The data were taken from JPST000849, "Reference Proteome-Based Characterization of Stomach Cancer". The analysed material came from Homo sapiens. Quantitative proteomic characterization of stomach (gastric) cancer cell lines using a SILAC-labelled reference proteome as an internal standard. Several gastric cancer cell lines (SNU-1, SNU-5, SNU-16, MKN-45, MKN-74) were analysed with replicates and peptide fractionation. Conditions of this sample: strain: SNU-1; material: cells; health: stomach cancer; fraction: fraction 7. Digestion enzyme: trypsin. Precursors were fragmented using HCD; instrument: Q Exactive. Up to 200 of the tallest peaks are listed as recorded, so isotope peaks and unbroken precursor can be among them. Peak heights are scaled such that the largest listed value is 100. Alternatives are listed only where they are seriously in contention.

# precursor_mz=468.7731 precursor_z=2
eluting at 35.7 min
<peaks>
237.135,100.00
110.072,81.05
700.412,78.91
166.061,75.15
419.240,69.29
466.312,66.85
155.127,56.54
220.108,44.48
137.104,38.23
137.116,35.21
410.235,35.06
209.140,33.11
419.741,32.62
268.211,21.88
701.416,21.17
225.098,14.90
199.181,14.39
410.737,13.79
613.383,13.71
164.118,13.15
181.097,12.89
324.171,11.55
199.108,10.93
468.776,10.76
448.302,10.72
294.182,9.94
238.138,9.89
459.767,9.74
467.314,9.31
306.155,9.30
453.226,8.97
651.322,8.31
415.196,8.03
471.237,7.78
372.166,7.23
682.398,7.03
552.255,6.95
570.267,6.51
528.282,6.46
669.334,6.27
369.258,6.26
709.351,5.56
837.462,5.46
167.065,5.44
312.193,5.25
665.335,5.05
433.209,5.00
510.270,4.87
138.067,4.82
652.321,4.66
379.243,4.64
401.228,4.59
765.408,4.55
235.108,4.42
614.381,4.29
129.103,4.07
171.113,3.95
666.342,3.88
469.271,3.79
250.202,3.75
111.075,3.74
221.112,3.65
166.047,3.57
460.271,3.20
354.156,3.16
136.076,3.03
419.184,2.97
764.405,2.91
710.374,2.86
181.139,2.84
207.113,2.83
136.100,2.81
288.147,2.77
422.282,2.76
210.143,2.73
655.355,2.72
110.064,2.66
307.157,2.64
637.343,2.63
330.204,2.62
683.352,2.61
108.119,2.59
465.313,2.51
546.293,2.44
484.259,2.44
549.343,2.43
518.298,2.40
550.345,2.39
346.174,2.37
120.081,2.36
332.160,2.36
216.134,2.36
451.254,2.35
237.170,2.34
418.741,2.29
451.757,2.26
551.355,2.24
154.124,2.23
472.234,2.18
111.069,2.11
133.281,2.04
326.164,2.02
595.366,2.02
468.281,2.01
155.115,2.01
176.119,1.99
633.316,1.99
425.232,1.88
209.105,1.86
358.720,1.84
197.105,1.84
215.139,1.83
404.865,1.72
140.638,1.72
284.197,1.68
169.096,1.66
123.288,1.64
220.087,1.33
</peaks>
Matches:
  VHSFPTLK(+8) [99%]
PTMs: a heavy SILAC label on K8
Molecular formula: C38[13C]6H69N9[15N]2O11
Error: -0.4 ppm
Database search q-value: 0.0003
Protein: Protein disulfide-isomerase (P4HB, P07237)
Protein positions: 437-444
Protein's organism: Homo sapiens
Precursor neutral mass: 935.532 Da
Order taken from the database: none
Assigned peaks: H immonium 110.07 | H immonium isotope 111.08 | F immonium 120.08 | y_1-H2O 137.12 | y_1 155.13 | PT-CO internal 171.11 | PT-H2O internal 181.10 | HS-CO internal 197.11 | PT internal 199.11 | SF-CO internal 207.11 | a_2 209.14 | a_2 isotope 210.14 | TL internal 215.14 | HS internal 225.10 | SF internal 235.11 | b_2 237.14 | b_2 isotope 238.14 | y_2-H2O 250.20 | y_2 268.21 | PTL-H2O internal 294.18 | b_3-H2O 306.16 | b_3-H2O isotope 307.16 | PTL internal 312.19 | b_3 324.17 | b_6-H2O(2+) 326.16 | SFP internal 332.16 | FPT internal 346.17 | HSF-H2O internal 354.16 | y_3 369.26 | HSF internal 372.17 | y_7-H2O(2+) 410.24 | y_7-H2O(2+) isotope 410.74 | y_7(2+) 419.24 | y_7(2+) isotope 419.74 | SFPT internal 433.21 | y_4-H2O 448.30 | b_4-H2O 453.23 | precursor-H2O(2+) 459.77 | precursor-H2O(2+) isotope 460.27 | y_4 466.31 | y_4 isotope 467.31 | precursor(2+) 468.78 | b_4 471.24 | y_5-H2O 595.37 | y_5 613.38 | y_5 isotope 614.38 | b_6-H2O 651.32 | b_6-H2O isotope 652.32 | b_6 669.33 | y_6-H2O 682.40 | y_6 700.41 | y_6 isotope 701.42 | b_7-H2O 764.41 | y_7 837.46